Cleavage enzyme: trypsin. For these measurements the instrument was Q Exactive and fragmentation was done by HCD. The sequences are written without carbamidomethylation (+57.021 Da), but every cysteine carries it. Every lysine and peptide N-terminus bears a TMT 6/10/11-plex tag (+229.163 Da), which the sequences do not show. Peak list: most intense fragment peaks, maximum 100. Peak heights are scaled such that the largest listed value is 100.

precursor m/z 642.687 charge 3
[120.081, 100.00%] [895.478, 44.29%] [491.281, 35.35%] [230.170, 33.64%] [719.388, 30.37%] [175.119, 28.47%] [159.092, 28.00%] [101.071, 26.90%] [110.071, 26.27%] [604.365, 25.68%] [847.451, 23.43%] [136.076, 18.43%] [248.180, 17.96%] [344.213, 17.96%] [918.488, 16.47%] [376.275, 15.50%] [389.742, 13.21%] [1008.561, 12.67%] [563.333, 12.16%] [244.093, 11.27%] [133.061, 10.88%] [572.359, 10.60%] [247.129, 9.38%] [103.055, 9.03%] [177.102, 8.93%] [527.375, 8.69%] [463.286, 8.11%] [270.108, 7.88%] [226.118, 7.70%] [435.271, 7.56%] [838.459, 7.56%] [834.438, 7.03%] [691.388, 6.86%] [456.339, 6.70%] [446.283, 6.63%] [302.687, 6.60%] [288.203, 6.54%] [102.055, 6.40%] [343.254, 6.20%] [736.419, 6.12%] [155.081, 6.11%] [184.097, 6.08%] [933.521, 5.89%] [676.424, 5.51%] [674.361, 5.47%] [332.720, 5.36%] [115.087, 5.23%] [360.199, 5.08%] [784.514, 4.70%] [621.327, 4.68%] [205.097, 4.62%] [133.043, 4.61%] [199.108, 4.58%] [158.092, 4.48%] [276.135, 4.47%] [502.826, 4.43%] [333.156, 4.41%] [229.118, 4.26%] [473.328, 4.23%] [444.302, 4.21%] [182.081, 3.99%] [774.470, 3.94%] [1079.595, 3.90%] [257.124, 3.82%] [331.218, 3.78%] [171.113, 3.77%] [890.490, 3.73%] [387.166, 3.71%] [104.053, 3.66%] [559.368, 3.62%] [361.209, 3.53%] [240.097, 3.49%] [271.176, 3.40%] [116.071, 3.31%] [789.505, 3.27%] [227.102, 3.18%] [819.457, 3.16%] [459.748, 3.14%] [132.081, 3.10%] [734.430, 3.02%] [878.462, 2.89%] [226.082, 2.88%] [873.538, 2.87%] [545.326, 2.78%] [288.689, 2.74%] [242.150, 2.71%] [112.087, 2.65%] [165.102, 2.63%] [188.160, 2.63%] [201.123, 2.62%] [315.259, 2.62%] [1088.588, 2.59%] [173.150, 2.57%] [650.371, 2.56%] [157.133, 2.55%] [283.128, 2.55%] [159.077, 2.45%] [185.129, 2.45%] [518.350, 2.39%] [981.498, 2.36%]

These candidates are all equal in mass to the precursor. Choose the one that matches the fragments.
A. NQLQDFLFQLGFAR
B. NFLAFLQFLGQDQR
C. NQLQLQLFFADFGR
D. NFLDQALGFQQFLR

D

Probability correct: 99%
Peak labels:
* 120.081 = imm F
* 895.478 = y7
* 491.281 = b2
* 230.170 = tag ion
* 719.388 = b4
* 175.119 = y1
* 101.071 = imm Q
* 604.365 = b3
* 847.451 = b5
* 344.213 = b1
* 918.488 = b6
* 1008.561 = y8
* 563.333 = y4
* 244.093 = internal DQ
* 177.102 = internal GF-CO
* 463.286 = a2
* 435.271 = y3
* 838.459 = y6
* 691.388 = y5
* 288.203 = y2
* 674.361 = y5-NH3
* 205.097 = internal GF
* 158.092 = y1-NH3
* 276.135 = internal FQ
* 333.156 = internal GFQ
* 229.118 = internal LD
* 1079.595 = y9
* 257.124 = internal QQ
* 171.113 = internal LG
* 890.490 = a6
* 271.176 = y2-NH3
* 819.457 = a5
* 242.150 = internal ALG
* 112.087 = imm R-NH3
* 201.123 = internal LD-CO
* 1088.588 = b8
* 157.133 = internal AL-CO
* 185.129 = internal AL